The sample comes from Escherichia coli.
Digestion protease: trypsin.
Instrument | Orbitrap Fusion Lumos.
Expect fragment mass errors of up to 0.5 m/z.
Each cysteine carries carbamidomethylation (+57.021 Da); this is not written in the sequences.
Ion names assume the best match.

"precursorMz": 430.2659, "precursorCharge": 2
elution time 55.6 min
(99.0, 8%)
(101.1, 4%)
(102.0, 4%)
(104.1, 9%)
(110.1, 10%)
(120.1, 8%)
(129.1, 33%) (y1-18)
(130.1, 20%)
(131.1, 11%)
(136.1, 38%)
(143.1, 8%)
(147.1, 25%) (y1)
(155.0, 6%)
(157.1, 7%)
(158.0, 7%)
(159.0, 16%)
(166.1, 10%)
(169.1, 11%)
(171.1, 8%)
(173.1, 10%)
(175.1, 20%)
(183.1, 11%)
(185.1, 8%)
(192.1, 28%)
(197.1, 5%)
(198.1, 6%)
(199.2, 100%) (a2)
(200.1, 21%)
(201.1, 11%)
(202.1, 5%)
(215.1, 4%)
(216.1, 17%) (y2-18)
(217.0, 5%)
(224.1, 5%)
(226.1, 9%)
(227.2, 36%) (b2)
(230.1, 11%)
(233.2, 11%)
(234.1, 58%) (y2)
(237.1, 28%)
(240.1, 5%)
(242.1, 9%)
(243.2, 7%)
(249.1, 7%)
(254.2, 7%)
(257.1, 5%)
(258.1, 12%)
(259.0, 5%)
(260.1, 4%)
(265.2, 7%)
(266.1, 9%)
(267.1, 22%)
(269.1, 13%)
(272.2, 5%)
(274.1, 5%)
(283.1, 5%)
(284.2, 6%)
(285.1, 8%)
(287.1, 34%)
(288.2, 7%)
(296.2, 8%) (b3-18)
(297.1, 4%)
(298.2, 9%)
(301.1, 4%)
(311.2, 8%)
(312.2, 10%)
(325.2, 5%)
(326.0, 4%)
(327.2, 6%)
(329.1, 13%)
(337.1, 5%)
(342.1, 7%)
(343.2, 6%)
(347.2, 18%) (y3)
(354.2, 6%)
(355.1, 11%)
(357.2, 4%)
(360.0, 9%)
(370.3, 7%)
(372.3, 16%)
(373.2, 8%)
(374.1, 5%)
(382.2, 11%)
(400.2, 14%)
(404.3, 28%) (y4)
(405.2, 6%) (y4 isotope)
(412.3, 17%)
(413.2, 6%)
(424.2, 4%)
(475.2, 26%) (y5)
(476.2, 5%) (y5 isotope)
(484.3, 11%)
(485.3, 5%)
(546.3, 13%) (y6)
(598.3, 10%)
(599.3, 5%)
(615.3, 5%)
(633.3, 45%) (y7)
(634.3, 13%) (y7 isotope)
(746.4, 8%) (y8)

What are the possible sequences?
LLSAAGLSK (prob. 99%)

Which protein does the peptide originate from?
Protein YiiM (yiiM, P32157), residues 191 to 199.

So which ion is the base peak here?
For m/z 199.2, the assignment is a2: the first 2 residues (LL), charge 1+, minus CO.

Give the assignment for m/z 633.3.
That peak, m/z 633.3, is y7: the last 7 residues (SAAGLSK), charge 1+.